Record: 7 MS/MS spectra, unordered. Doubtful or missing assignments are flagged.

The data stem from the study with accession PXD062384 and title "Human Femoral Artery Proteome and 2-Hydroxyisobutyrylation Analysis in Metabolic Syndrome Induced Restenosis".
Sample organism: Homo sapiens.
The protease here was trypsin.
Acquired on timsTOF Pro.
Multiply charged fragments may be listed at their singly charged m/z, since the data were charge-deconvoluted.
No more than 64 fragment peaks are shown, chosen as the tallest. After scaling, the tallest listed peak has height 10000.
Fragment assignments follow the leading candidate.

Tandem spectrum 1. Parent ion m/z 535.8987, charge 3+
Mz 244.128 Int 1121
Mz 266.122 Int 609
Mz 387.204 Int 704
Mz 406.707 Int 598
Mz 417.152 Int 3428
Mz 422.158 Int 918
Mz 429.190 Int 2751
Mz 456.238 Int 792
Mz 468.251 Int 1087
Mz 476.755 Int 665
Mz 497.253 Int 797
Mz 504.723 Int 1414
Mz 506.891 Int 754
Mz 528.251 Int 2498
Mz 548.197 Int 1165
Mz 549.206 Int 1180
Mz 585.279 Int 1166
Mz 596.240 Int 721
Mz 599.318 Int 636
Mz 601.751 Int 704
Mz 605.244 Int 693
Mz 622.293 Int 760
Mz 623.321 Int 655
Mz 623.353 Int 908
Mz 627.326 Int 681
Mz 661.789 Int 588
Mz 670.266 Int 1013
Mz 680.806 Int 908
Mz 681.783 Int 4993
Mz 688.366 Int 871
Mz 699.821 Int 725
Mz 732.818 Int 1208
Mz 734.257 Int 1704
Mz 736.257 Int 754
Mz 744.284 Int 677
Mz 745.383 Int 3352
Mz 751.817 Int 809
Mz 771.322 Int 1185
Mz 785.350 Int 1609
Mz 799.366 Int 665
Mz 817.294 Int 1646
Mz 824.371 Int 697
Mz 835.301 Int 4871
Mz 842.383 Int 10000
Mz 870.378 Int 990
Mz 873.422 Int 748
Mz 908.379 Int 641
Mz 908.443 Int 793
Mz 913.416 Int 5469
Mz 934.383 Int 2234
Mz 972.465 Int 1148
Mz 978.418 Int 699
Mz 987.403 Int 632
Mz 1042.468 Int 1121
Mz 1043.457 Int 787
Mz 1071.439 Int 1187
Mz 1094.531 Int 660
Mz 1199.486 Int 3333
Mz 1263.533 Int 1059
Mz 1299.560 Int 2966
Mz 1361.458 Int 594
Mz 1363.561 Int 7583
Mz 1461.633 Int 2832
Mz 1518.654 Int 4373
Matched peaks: y(4) 417.152, y(5) 548.197, y(7) 734.257, y(8) 835.301, y(9) 934.383, y(10) 1071.439, y(11) 1199.486, y(12)^2+ 681.783, y(13) 1461.633, y(14) 1518.654, y(14)^3+ 506.891, b(3) 244.128, y(7)-CH4SO 670.266, y(8)-H2O 817.294, y(9)-CH4SO 870.378, int(YQH) 429.190
Call: SGVYQHVTGEMM[Oxidation]GGH (75%) or SGVYQHVTGEMMGGH[Oxidation] (20%)
The peaks do not settle the modification site.
Source protein: Cathepsin B (CTSB, P07858)
Neutral mass: 1604.674 Da

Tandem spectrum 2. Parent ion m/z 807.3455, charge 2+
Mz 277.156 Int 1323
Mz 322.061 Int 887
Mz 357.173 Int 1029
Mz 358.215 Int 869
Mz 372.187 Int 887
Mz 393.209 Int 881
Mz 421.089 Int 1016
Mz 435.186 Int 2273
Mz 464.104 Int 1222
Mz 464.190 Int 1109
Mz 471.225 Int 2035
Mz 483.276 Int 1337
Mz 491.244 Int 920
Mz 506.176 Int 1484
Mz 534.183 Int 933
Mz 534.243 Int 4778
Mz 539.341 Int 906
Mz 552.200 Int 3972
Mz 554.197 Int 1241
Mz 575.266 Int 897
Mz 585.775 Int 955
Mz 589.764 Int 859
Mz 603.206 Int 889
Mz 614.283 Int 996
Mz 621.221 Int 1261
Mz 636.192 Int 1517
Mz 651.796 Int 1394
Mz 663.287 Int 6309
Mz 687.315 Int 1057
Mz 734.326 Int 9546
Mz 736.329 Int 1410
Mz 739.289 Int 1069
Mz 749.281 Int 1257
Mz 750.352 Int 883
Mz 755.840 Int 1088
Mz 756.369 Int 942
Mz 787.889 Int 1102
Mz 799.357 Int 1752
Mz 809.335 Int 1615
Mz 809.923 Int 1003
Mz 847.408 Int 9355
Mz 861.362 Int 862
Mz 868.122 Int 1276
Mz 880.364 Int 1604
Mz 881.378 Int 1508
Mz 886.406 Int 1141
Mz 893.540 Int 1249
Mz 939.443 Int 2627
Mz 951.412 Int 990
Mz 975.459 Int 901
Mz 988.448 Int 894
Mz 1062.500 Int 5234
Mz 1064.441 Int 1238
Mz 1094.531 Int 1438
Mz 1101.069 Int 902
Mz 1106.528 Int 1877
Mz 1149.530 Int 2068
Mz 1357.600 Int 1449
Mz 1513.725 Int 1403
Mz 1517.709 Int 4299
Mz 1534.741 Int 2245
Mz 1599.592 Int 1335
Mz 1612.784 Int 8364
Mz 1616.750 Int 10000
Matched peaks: y(4) 534.243, y(5) 663.287, y(6) 734.326, y(7) 847.408, y(8) 975.459, y(9) 1062.500, y(10) 1149.530, y(10)^2+ 575.266, b(5) 552.200, b(9) 951.412, b(5)-H2O 534.183, b(6)-H2O 621.221, b(7)-H2O 749.281
Call: IAEC[Trioxidation]SSQLAEEEEK (85%)
Monoisotopic mass: 1612.6774 Da
Source protein: Myosin-10 (MYH10, P35580)
Neutral mass: 1612.676 Da

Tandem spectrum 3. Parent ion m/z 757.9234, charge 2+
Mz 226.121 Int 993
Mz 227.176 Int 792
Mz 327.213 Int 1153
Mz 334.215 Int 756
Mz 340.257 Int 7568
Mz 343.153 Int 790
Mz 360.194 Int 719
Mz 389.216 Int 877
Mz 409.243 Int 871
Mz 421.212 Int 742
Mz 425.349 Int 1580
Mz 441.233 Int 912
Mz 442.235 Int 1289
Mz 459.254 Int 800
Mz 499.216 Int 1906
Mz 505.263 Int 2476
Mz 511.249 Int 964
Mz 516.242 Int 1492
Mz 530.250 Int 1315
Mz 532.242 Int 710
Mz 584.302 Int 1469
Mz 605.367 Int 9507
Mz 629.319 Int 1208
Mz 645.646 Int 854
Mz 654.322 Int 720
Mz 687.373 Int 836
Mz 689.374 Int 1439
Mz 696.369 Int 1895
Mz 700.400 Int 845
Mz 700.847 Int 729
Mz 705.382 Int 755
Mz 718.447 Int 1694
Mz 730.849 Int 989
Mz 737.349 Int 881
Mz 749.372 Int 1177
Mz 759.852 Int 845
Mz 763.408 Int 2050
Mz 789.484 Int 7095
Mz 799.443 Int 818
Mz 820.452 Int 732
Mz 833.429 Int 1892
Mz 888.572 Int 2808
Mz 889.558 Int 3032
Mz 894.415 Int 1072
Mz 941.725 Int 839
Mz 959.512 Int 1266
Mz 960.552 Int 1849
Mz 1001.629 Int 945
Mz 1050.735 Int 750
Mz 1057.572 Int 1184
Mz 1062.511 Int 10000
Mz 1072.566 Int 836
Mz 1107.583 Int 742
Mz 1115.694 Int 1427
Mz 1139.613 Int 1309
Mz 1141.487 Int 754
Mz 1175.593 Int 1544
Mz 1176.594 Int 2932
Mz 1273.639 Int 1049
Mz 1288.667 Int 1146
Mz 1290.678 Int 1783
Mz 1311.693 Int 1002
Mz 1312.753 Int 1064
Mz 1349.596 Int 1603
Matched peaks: y(5) 505.263, y(7) 705.382, y(9) 833.429, y(11) 1062.511, y(12) 1175.593, y(13) 1288.667, b(2) 227.176, b(3) 340.257, y(7)-H2O 687.373
Call: LLLINN[Deamidated]AGSLGDVSK (40%) or LLLIN[Deamidated]NAGSLGDVSK (35%)
The peaks do not settle the modification site.
Neutral mass: 1513.832 Da

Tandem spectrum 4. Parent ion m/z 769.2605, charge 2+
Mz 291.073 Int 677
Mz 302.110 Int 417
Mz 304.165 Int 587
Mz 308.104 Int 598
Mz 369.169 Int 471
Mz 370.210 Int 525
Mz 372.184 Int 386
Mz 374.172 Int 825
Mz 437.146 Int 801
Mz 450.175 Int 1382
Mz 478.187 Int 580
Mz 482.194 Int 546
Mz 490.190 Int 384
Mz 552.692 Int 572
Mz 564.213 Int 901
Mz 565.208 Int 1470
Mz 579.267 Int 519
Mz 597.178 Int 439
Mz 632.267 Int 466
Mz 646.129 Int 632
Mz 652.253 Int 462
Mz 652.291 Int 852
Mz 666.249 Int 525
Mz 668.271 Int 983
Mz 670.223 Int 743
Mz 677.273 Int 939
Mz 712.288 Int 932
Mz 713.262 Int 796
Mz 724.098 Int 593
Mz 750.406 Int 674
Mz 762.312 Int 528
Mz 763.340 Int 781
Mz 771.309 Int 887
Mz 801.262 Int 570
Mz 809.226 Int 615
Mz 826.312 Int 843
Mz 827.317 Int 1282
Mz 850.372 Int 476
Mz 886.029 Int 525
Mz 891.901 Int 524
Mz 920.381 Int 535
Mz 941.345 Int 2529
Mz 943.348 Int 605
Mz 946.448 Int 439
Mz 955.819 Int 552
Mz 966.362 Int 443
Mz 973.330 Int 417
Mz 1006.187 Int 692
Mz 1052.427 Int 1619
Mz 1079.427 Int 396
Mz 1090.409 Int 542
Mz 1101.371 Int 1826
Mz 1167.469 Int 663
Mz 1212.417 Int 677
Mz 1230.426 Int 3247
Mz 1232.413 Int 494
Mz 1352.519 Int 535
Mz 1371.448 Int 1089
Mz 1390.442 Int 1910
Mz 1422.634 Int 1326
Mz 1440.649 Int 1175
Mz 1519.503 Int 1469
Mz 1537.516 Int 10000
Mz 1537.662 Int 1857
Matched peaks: y(3) 450.175, y(4) 565.208, y(6) 826.312, y(7) 941.345, y(8) 1101.371, y(9) 1230.426, y(10) 1390.442, b(2) 308.104, b(3) 437.146, b(4) 597.178, b(7) 973.330, y(9)-H2O 1212.417, b(6)-NH3 809.226, precursor 1537.516
Call: FC[Carbamidomethyl]EC[Carbamidomethyl]DNFN[Deamidated]C[Carbamidomethyl]DR (90%) or FC[Carbamidomethyl]EC[Carbamidomethyl]DN[Deamidated]FNC[Carbamidomethyl]DR (10%)
The peaks do not settle the modification site.
Monoisotopic mass: 1536.5068 Da
Source protein: Integrin beta-1 (ITGB1, P05556)
Neutral mass: 1536.506 Da

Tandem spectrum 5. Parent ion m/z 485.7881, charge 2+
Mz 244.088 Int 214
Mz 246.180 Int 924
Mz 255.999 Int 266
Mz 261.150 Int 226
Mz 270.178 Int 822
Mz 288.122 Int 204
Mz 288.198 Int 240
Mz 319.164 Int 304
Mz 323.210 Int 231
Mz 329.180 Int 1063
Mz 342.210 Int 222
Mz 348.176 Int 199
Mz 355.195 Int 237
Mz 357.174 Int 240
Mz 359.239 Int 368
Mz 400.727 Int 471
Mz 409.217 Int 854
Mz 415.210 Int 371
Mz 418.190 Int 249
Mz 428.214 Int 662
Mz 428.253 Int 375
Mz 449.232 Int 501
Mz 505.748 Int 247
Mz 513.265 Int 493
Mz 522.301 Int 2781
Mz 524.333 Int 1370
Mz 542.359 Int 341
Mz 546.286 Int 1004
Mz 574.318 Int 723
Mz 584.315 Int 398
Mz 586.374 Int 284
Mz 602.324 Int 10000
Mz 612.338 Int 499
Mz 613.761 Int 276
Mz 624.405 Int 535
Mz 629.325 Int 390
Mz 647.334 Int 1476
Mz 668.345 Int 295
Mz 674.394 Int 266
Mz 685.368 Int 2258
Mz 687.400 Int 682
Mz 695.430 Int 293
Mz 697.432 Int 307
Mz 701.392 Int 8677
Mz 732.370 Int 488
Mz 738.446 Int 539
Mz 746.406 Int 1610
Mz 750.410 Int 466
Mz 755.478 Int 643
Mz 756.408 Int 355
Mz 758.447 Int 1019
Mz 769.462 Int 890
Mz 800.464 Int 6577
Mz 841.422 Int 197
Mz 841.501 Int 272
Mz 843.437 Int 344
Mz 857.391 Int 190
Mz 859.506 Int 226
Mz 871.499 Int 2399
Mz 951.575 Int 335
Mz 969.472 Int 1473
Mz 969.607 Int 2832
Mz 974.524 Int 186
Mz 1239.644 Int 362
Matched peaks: y(3) 359.239, y(5) 602.324, y(6) 701.392, y(7) 800.464, y(7)^2+ 400.727, y(8) 871.499, b(3) 270.178, b(6) 612.338, y(3)-NH3 342.210, int(N[Deamidated]QI) 357.174, int(N[Deamidated]QIA) 428.214
Call: VAVVN[Deamidated]QIAR (70%) or VAVVNQ[Deamidated]IAR (30%)
The peaks do not settle the modification site.
Source protein: Spectrin beta chain, non-erythrocytic 1 (SPTBN1, Q01082)
Neutral mass: 969.562 Da

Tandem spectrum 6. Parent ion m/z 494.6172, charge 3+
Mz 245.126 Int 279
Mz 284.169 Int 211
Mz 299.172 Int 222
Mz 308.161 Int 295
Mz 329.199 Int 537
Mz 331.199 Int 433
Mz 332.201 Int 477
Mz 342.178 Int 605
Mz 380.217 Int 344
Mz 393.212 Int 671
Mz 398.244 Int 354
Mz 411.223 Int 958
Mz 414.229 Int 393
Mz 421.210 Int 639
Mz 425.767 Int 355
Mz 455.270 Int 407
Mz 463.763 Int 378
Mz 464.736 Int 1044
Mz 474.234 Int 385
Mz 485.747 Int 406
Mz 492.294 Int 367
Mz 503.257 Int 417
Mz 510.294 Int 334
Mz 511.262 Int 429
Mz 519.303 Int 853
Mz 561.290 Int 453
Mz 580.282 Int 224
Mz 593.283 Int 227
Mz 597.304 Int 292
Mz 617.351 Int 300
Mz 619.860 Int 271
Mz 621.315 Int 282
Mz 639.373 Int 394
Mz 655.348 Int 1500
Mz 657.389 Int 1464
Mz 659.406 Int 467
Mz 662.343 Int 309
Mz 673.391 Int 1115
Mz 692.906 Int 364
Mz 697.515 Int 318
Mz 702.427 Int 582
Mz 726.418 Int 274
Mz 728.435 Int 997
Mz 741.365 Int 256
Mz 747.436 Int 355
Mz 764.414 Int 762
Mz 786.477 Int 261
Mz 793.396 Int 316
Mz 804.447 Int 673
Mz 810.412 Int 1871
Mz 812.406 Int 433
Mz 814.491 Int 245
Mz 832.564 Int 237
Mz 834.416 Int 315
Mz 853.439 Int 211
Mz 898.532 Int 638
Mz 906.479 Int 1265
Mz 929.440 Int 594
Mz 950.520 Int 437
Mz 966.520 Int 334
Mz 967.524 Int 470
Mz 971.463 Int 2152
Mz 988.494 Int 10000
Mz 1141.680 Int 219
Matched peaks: y(3) 331.199, y(6) 657.389, y(6)^2+ 329.199, y(7) 728.435, y(9) 898.532, y(13)^2+ 692.906, b(2) 245.126, b(3) 342.178, b(4) 455.270, b(6) 655.348, y(6)-H2O 639.373
Call: PFPLEAVAPTKPSK (99%)
Monoisotopic mass: 1480.8290 Da
Source protein: Filamin-A (FLNA, P21333)
Neutral mass: 1480.830 Da

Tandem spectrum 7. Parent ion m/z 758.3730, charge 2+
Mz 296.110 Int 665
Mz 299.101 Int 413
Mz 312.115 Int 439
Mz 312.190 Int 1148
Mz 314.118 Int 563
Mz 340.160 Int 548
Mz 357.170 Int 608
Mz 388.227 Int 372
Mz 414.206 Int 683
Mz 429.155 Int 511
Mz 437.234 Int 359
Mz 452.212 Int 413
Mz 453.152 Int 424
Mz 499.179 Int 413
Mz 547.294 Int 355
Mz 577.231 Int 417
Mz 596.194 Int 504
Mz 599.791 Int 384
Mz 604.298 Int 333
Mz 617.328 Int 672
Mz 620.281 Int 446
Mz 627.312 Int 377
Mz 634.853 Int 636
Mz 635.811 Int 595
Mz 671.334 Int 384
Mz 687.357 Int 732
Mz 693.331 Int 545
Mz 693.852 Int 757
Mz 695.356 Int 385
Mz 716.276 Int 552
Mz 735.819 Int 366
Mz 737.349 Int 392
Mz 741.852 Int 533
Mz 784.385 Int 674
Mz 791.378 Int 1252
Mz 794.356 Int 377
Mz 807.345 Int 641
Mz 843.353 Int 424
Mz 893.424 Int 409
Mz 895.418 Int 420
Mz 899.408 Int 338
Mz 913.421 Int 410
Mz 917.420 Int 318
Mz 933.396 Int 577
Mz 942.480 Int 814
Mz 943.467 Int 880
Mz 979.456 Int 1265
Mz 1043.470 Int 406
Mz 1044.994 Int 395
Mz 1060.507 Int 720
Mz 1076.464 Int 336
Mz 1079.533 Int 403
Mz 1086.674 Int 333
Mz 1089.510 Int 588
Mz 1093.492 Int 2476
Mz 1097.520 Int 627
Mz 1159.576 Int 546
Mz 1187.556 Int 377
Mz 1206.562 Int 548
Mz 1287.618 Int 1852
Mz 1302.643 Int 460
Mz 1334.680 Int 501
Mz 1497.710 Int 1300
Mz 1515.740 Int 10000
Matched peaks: y(7) 784.385, y(8) 913.421, y(9) 1060.507, y(10) 1159.576, y(11) 1287.618, y(12)^2+ 693.852, b(3) 357.170, b(9) 1097.520, y(8)-H2O 895.418, y(9)-NH3 1043.470, y(11)-NH3^2+ 635.811, precursor 1515.740
Call: EVQVFEITENSAK with a sodium ion in place of a proton (+21.982 Da) (unlocalised) (90%)
Source protein: Collagen alpha-3(VI) chain (COL6A3, P12111)
Neutral mass: 1514.731 Da